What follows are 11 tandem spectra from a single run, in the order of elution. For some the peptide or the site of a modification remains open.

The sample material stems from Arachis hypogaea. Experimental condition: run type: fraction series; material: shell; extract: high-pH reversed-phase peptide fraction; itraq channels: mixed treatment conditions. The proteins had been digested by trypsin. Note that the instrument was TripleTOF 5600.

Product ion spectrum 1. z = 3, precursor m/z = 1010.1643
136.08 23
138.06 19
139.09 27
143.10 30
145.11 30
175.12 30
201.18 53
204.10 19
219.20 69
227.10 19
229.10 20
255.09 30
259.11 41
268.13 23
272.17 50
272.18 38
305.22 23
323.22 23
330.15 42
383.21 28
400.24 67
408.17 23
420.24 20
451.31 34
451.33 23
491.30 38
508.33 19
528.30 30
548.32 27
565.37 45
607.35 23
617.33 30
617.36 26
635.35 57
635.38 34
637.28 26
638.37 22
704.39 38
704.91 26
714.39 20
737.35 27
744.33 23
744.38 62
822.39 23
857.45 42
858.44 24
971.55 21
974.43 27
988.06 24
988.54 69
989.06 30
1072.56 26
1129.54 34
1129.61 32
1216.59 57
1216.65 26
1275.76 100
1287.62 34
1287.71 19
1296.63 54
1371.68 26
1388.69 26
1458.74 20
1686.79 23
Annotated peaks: 400.24 -> y3 | 744.38 -> y6 | 635.35 -> b3 | 1216.59 -> y11 | 857.45 -> y7 | 491.30 -> b1 | 1287.62 -> y12 | 617.33 -> b3-18 | 175.12 -> y1 | 528.30 -> y4 | 383.21 -> y3-17 | 548.32 -> b2 | 1371.68 -> y13-17 | 1388.69 -> y13 | 1072.56 -> y9 | 607.35 -> a3 | 714.39 -> b4-18
Plausible peptides: {"(+304.21)-WGSPPPTENGAGPSTASGNTISEQPQR picked at isotope +1": "toss-up", "(+304.21)-WGSPPPTEN(+0.98)GAGPSTASGNTISEQPQR": "toss-up"}
Either deamidation, or the instrument picked a heavier isotope.

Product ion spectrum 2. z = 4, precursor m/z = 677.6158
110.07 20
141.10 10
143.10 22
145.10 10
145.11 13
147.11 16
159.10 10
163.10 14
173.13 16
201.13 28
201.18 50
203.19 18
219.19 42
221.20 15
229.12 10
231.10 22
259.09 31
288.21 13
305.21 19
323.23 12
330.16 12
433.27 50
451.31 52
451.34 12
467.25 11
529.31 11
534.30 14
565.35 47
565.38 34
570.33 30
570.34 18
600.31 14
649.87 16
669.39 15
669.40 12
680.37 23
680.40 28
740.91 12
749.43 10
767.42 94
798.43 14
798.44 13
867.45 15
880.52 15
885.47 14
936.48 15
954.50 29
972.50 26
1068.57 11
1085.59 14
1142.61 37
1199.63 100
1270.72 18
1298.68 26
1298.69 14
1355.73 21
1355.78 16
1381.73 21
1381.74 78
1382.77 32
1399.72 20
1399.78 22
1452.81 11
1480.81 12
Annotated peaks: 1199.63 -> b9 | 767.42 -> y4 | 1381.74 -> b11-18 | 451.31 -> y1 | 433.27 -> b1 | 1142.61 -> b8 | 259.09 -> internal EQ(+0.98) | 570.33 -> b2 | 954.50 -> b6-18 | 680.40 -> y3 | 201.13 -> internal SL | 972.50 -> b6 | 1399.72 -> b11 | 110.07 -> immonium H | 305.21 -> cleaved tag | 173.13 -> internal SL-28 | 649.87 -> b10^2+ | 867.45 -> b5-18 | 880.52 -> y5 | 885.47 -> b5 | 534.30 -> b7-18^2+ | 1085.59 -> b7 | 1298.69 -> b10 | 798.44 -> b4 | 1480.81 -> b12-18 | 740.91 -> b12-18^2+ | 669.40 -> b3 | 1068.57 -> b7-17 | 229.12 -> internal VE
Plausible peptides: {"(+304.21)-QHVESSLGGVTVEQ(+0.98)AISNN(+0.98)K(+304.21)": "toss-up", "(+304.21)-QHVESSLGGVTVEQAISN(+0.98)NK(+304.21) picked at isotope +1": "long shot", "(+304.21)-QHVESSLGGVTVEQ(+0.98)AISN(+0.98)NK(+304.21)": "long shot"}

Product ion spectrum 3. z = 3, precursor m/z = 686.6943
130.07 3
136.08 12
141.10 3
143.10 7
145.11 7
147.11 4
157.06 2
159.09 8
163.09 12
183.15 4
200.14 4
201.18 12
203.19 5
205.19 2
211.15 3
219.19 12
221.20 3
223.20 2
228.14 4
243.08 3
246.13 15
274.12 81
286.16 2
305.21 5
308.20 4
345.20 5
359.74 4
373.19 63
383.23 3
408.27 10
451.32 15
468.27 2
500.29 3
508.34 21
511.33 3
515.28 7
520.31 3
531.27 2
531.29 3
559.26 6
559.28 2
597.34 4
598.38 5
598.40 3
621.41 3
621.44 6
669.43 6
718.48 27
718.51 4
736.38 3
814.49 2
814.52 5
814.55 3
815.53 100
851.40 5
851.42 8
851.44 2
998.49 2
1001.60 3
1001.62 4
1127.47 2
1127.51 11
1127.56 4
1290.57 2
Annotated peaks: 451.32 -> y1 | 136.08 -> immonium Y | 1127.51 -> b7 | 669.43 -> y3 | 851.40 -> b5 | 598.38 -> y2 | 305.21 -> cleaved tag | 520.31 -> b2 | 736.38 -> b4 | 1290.57 -> b8 | 998.49 -> b6
Plausible peptides: {"(+304.21)-SQSEN(+0.98)FEYVAFK(+304.21)": "very likely"}
Mods: an iTRAQ 8-plex tag on the N-terminus, deamidation on N5 and an iTRAQ 8-plex tag on K12; Chemical formula: C80[13C]14H140N20[15N]2O29; Error: +2.1 ppm

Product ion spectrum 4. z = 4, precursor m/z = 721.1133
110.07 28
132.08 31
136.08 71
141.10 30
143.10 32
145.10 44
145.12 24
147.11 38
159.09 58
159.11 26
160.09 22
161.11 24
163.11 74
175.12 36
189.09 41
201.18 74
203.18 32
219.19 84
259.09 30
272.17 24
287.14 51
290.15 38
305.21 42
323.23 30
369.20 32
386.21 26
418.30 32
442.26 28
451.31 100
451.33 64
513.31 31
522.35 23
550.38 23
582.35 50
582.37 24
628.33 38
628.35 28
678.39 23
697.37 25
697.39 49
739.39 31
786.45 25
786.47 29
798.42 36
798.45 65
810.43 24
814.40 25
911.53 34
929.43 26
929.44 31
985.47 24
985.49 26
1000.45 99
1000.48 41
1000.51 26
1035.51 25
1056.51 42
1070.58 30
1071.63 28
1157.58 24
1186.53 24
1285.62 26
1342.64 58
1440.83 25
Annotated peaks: 451.31 -> y1 | 1000.45 -> b7 | 159.09 -> immonium W | 1342.64 -> b10 | 697.39 -> y3 | 305.21 -> cleaved tag | 628.33 -> b3 | 798.42 -> y4 | 911.53 -> y5 | 513.31 -> b2 | 110.07 -> immonium H | 929.43 -> b6 | 1285.62 -> b9 | 814.40 -> b5 | 582.37 -> y2 | 1186.53 -> b8
Plausible peptides: {"(+304.21)-HAN(+0.98)GEN(+0.98)AWVGIDGNTGAITDMK(+304.21)": "very likely"}
Mods: an iTRAQ 8-plex tag on the N-terminus, deamidation on N3, deamidation on N6 and an iTRAQ 8-plex tag on K22; Chemical formula: C109[13C]14H193N33[15N]2O42S; Error: +2.3 ppm

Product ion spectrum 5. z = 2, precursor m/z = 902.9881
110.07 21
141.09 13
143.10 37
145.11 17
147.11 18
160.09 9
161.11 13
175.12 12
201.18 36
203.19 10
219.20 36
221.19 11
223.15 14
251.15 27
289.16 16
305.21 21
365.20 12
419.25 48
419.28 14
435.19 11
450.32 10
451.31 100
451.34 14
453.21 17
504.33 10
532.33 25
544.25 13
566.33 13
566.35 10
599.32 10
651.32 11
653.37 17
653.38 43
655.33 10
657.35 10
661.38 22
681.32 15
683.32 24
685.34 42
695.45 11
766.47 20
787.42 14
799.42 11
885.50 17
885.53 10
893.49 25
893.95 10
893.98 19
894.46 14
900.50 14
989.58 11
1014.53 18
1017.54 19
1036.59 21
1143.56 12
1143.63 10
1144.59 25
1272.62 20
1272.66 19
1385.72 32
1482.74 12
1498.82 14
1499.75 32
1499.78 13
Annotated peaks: 419.25 -> b1 | 1385.72 -> y11 | 532.33 -> b2 | 893.49 -> precursor-18^2+ | 661.38 -> b3 | 1272.62 -> y10 | 893.98 -> precursor-17^2+ | 1017.54 -> b6 | 1014.53 -> y8 | 289.16 -> y2 | 900.50 -> y7 | 787.42 -> y6 | 175.12 -> y1 | 1143.56 -> y9 | 504.33 -> a2
Plausible peptides: {"(+304.21)-NLEENLQQLENR picked at isotope +1": "near certain"}
Mods: an iTRAQ 8-plex tag on the N-terminus; Chemical formula: C68[13C]7H126N23[15N]O27

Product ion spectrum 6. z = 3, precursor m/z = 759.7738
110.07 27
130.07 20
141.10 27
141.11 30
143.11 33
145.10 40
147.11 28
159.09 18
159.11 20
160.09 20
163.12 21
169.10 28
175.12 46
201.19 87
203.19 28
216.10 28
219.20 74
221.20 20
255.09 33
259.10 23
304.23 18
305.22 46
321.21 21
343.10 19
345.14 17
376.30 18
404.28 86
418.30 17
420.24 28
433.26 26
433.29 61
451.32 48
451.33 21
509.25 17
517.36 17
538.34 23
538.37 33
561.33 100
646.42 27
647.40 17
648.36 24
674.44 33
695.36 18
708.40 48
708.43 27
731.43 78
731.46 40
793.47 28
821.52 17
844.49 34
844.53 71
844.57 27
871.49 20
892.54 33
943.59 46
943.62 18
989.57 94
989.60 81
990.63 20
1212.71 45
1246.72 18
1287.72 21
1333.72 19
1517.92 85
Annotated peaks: 561.33 -> b2 | 989.57 -> y9 | 731.43 -> b4 | 844.53 -> b5 | 708.40 -> y6 | 305.22 -> cleaved tag | 943.59 -> b6 | 175.12 -> y1 | 892.54 -> y8 | 646.42 -> a3 | 1287.72 -> b9 | 1333.72 -> y12
Plausible peptides: {"(+304.21)-QQIGLVSQEPALFATTIR picked at isotope +1": "very likely"}
Mods: an iTRAQ 8-plex tag on the N-terminus; Chemical formula: C95[13C]7H170N27[15N]O30

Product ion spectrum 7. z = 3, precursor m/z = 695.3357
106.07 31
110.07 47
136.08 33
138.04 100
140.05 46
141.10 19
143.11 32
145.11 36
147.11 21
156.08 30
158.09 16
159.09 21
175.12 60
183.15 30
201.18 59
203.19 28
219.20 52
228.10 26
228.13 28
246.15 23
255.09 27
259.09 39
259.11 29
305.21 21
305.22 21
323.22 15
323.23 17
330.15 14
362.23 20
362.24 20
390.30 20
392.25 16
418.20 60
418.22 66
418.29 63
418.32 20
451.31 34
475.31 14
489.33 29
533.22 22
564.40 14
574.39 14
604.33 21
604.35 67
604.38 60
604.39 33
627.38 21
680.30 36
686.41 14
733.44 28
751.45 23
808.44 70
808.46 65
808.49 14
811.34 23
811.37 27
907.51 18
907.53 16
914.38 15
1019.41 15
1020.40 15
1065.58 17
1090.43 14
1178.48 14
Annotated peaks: 808.44 -> b5 | 604.35 -> b3 | 418.29 -> b1 | 175.12 -> y1 | 489.33 -> b2 | 390.30 -> a1 | 907.51 -> b6 | 1065.58 -> b8 | 158.09 -> y1-17
Plausible peptides: {"(+304.21)-LADFGVSAC(+57.02)M(+15.99)FDTGDR picked at isotope +2": "toss-up"}

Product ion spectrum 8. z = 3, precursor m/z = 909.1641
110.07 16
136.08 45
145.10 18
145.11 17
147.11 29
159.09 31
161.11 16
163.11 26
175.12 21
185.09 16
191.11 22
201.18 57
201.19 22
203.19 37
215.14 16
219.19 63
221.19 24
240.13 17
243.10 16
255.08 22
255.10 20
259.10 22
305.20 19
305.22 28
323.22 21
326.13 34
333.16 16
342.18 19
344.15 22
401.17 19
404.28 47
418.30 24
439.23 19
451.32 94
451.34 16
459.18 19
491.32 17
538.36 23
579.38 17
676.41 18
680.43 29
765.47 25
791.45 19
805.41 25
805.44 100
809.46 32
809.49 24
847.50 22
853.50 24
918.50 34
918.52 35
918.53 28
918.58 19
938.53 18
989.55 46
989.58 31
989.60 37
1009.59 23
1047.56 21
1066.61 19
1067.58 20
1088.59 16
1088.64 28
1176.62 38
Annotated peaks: 805.44 -> b5 | 451.32 -> y1 | 404.28 -> b1 | 989.55 -> b7 | 918.52 -> b6 | 809.46 -> y4 | 680.43 -> y3 | 1088.64 -> b8 | 1009.59 -> y6 | 344.15 -> internal LDN(+0.98) | 791.45 -> y4-18 | 401.17 -> internal N(+0.98)DLG | 1066.61 -> y7 | 676.41 -> b4 | 579.38 -> y2 | 491.32 -> b2
Plausible peptides: {"(+304.21)-VSNAEIAVLDN(+0.98)DLGSIETQK(+304.21)": "likely", "(+304.21)-VSNAEIAVLDNDLGSIETQK(+304.21) picked at isotope +1": "long shot"}
Either deamidation, or the instrument picked a heavier isotope.

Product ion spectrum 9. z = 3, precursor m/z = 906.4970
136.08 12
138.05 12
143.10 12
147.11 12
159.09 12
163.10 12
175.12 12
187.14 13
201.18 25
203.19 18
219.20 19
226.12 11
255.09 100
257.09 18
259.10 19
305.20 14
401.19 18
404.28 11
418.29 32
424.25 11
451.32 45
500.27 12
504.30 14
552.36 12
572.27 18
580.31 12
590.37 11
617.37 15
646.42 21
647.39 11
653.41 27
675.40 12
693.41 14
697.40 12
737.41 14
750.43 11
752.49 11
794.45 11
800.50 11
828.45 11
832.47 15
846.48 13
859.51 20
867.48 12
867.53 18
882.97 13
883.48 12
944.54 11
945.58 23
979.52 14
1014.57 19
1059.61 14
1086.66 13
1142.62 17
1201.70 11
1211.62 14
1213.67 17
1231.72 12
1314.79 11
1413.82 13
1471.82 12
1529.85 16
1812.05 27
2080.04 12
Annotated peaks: 451.32 -> y1 | 418.29 -> b1 | 653.41 -> y3 | 945.58 -> b5 | 646.42 -> b3 | 1014.57 -> y6 | 1213.67 -> y9 | 1142.62 -> y8 | 1059.61 -> b6 | 159.09 -> immonium W | 552.36 -> y2 | 1231.72 -> b8 | 752.49 -> y4
Plausible peptides: {"(+304.21)-IIDWINATN(+0.98)GTAGAFDVTTK(+304.21)": "likely", "(+304.21)-IIDWINATNGTAGAFDVTTK(+304.21) picked at isotope +1": "long shot"}
Either deamidation, or the instrument picked a heavier isotope.

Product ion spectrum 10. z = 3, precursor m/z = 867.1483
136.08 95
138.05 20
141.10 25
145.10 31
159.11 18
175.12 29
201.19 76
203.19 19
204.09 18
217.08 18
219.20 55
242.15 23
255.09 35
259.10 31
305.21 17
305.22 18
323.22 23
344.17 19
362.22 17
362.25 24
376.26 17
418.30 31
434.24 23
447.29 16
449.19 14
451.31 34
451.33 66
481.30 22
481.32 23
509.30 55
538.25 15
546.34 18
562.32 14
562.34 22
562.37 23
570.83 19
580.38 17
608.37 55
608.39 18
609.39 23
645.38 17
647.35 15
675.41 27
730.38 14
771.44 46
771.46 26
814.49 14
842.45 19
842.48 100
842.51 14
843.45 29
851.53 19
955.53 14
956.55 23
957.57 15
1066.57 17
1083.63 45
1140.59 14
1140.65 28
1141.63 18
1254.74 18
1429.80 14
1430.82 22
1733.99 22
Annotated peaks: 842.48 -> b5 | 136.08 -> immonium Y | 451.33 -> y1 | 509.30 -> b2 | 608.37 -> b3 | 771.44 -> b4 | 1083.63 -> b7 | 1140.65 -> b8 | 481.32 -> a2 | 481.30 -> y6-18^2+ | 562.34 -> y2-17 | 1066.57 -> b7-17 | 580.38 -> a3 | 814.49 -> a5
Plausible peptides: {"(+304.21)-GFVYALQGIYDSESALQK(+304.21) picked at isotope +2": "toss-up", "(+304.21)-GFVYALQGIYDSESALQ(+0.98)K(+304.21) picked at isotope +1": "long shot"}
Either deamidation, or the instrument picked a heavier isotope.

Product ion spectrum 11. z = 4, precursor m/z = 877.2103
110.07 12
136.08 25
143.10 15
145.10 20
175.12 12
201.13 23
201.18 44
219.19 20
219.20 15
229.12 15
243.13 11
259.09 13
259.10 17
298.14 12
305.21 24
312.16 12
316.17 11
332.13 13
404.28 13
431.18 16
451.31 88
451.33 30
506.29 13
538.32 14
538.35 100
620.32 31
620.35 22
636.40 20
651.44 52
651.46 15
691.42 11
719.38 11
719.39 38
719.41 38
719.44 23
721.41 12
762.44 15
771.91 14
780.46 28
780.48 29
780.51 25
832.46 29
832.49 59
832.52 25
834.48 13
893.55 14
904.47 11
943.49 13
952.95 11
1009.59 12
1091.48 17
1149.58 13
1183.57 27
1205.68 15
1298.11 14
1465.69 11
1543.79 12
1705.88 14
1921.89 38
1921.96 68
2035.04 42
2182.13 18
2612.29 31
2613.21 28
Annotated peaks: 538.35 -> y2 | 451.31 -> y1 | 1921.96 -> b14 | 832.49 -> b5 | 651.44 -> y3 | 2035.04 -> b15 | 719.39 -> b4 | 2612.29 -> b20 | 620.32 -> b3 | 780.48 -> y4 | 1183.57 -> b18-18^2+ | 136.08 -> immonium Y | 201.13 -> internal SL | 2182.13 -> b16 | 431.18 -> internal DSLD | 893.55 -> y5 | 1705.88 -> b12 | 771.91 -> b11^2+ | 1298.11 -> b20-17^2+ | 506.29 -> b2 | 110.07 -> immonium H | 952.95 -> b14-17^2+
Plausible peptides: {"(+304.21)-SNNVIPQFHSNYTDLFDSLDIELSK(+304.21) picked at isotope +1": "likely", "(+304.21)-SNNVIPQFHSN(+0.98)YTDLFDSLDIELSK(+304.21)": "long shot"}
Either deamidation, or the instrument picked a heavier isotope.